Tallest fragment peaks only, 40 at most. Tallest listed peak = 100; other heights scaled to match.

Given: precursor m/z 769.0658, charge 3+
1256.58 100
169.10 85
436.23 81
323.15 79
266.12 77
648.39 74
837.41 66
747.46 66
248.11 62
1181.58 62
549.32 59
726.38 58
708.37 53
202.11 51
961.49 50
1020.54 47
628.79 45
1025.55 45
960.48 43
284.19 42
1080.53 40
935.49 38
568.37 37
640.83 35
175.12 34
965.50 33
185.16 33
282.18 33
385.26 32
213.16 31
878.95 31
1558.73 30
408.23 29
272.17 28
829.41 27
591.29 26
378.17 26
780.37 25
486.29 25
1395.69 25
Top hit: GAHGIIVVYDVTDKESFNNVK
Chance of being right: 0.99
Runners-up: none
Theoretical neutral mass: 2304.1750 Da
Precursor mass error: +0.2 ppm
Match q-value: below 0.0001
Protein match: Rab1B, RAB family GTPase (Rab1B, D7FNV2)
Location: 80-100
Protein's organism: Ectocarpus siliculosus
Observed mass: 2304.176 Da
Order not shown by the fragments: G1-H3, S16-K21
Fragment matches:
internal IV-CO 185.16
internal IV 213.16
b3-H2O 248.11
b3 266.12
b4 323.15
internal VYD 378.17
a5 408.23
b5 436.23
b6 549.32
y10++ 591.29
y11++ 640.83
b7 648.39
y6 708.37
b14-NH3++ 726.38
b8 747.46
y14++ 829.41
y7 837.41
y15++ 878.95
y16++ 935.49
y8 965.50
y18++ 1020.54
b10 1025.55
y9 1080.53
y10 1181.58
y12 1395.69
y13 1558.73

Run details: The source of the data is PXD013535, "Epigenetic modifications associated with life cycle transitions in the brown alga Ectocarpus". Species sampled: Ectocarpus siliculosus. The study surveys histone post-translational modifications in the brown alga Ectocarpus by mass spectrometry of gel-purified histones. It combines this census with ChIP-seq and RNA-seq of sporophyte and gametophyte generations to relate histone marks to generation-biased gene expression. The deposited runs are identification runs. Sample conditions: strain: Ec32; material: histones from isolated nuclei; extract: acid-extracted histones, SDS-PAGE gel band, protease digest. Cleavage enzyme: trypsin. Peptides were fragmented with HCD and the spectra were recorded on Q Exactive HF-X.